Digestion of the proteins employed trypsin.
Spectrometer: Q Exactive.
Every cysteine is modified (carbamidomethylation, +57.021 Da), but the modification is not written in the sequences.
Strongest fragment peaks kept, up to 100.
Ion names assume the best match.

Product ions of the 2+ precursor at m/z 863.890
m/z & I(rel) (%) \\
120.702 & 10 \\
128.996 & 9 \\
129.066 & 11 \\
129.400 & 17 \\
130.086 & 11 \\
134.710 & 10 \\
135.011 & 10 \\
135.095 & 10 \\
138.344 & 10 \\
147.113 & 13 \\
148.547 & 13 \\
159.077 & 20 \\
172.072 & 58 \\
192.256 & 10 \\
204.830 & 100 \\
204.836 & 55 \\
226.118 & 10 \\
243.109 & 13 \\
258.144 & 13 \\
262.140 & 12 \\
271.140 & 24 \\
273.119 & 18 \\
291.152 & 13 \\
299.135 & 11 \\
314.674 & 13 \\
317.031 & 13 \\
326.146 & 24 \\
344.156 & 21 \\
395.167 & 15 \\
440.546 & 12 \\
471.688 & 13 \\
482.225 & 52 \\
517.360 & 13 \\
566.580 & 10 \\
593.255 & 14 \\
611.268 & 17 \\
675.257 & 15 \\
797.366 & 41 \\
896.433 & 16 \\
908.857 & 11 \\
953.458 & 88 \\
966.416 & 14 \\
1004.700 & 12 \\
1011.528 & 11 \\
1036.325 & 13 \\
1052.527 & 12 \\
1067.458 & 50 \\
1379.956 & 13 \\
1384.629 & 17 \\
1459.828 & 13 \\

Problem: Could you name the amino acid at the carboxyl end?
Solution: Lysine [K].

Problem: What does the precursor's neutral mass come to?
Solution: The value is 1725.765 Da, the product of (m/z − 1.00728) and 2.

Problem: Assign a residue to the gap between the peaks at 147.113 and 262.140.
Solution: The two peaks differ by 115.027; this matches aspartate (D), residue mass 115.027.

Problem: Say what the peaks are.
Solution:
| m/z | ion |
|---|---|
| 147.113 | y1 +K |
| 262.140 | y2 +D |
| 482.225 | y4 +GY |
| 611.268 | y5 +E |
| 797.366 | y7 +SV |
| 896.433 | y8 +V |
| 953.458 | y9 +G |
| 1052.527 | y10 +V |
| 159.077 | b2 +TG |
| 273.119 | b4 +GG |
| 344.156 | b5 +A |
| 675.257 | b8 +SED |
| 130.086 | y1-NH3 |
| 593.255 | y5-H2O |
| 326.146 | b5-H2O |
| 172.072 | internal GGG |
| 243.109 | internal GGGA |

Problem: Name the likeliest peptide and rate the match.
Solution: TGGGASEDVGVSVEGYDK
Est. probability: 0.99

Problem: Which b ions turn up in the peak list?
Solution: b2, b4, b5 and b8.

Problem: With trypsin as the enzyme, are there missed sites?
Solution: No missed cleavages.

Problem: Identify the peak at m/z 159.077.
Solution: The ion at m/z 159.077 is b2, corresponding to the first 2 residues (TG), charge 1+.